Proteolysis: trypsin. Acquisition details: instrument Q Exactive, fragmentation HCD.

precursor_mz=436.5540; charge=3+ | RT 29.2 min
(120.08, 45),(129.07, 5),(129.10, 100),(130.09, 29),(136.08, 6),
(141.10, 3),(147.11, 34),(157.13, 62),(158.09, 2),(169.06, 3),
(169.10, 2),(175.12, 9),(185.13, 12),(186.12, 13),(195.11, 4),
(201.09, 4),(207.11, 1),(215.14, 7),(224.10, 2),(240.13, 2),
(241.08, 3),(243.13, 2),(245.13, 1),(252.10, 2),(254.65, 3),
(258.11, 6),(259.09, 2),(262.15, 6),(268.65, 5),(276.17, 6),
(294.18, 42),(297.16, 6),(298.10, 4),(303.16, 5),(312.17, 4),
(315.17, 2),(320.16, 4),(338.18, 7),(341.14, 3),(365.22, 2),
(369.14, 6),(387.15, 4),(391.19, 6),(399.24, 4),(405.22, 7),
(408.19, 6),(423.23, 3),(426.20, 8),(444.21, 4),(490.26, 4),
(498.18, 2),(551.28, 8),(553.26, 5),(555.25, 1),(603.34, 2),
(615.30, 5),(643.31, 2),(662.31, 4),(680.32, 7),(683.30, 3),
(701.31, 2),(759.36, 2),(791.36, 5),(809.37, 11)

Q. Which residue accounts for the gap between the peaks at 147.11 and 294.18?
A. The gap comes to 147.07. The residue that fits is phenylalanine (F), residue mass 147.07.

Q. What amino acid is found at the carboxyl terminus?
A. Lysine, written K.

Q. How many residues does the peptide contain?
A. 12 residues.

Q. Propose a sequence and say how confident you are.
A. ALEGKEEGAEFK
Probability correct: 0.99
Runners-up: n/a

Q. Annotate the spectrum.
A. 129.10 is y1-H2O, 157.13 is a2, 120.08 is imm F, 294.18 is y2, 147.11 is y1, 130.09 is y1-NH3, 186.12 is internal GK, 185.13 is b2, 809.37 is y7, 551.28 is y5, 405.22 is y3-H2O, 680.32 is y6, 215.14 is internal LE-CO, 276.17 is y2-H2O, 258.11 is internal EGA, 297.16 is internal EGK-H2O, 553.26 is y10-H2O++, 791.36 is y7-H2O, 129.07 is internal GA, 444.21 is internal EGKE, 387.15 is internal EEGA, 662.31 is y6-H2O, 201.09 is internal AE, 241.08 is internal EE-H2O, 423.23 is y3, 243.13 is internal LE, 315.17 is internal EGK, 259.09 is internal EE

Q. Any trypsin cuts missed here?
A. 1: after K5.

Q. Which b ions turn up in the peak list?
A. b2.